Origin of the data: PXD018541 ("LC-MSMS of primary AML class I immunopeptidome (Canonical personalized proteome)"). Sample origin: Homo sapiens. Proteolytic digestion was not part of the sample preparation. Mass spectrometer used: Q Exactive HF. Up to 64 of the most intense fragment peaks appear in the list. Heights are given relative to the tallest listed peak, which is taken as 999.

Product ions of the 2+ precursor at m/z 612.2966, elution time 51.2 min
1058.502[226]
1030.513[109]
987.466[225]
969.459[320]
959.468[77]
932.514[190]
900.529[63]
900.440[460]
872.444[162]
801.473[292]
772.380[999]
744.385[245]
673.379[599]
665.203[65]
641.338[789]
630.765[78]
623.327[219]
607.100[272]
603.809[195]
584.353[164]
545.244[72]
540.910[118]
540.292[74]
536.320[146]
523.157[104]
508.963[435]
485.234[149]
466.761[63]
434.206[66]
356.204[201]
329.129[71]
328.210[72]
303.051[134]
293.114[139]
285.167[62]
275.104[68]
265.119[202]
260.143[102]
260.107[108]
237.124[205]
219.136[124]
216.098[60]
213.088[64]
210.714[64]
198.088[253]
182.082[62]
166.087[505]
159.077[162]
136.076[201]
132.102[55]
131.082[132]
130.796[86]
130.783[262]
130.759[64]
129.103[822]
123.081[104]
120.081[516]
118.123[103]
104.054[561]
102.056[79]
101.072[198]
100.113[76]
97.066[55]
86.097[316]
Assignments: 166.087 = y1 +F | 237.124 = y2 +A | 285.167 = b2 +RQ | 356.204 = b3 +A | 540.292 = b5 +PS | 641.338 = b6 +T | 772.380 = b7 +M | 900.440 = b8 +Q | 987.466 = b9 +S | 1058.502 = b10 +A | 434.206 = y4-H2O | 623.327 = b6-H2O | 969.459 = b9-H2O | 485.234 = b9-H2O^2 | 328.210 = a3 | 744.385 = a7 | 872.444 = a8 | 1030.513 = a10 | 131.082 = internal SA-CO | 159.077 = internal SA | 198.088 = internal QS-H2O | 216.098 = internal QS | 260.107 = internal MQ | 545.244 = internal PSTMQ | 101.072 = imm Q | 104.054 = imm M | 120.081 = imm F
Candidates:
- RQAPSTMQSAF [confident, 99%]
Elemental formula: C51H82N16O17S
Bonds covered: 8 of 10
Protein match: Zinc finger protein Gfi-1b (GFI1B, Q5VTD9)
Protein positions: 120-130
Precursor neutral mass: 1222.579 Da
Order not fixed by the main ion series: R1-Q2, P4-S5
Probably mixed in: EYMKHTRLF, 2+, precursor 612.81. Ions: 293.114 = b2 | 536.320 = y4 | 673.379 = y5 | 801.473 = y6 | 932.514 = y7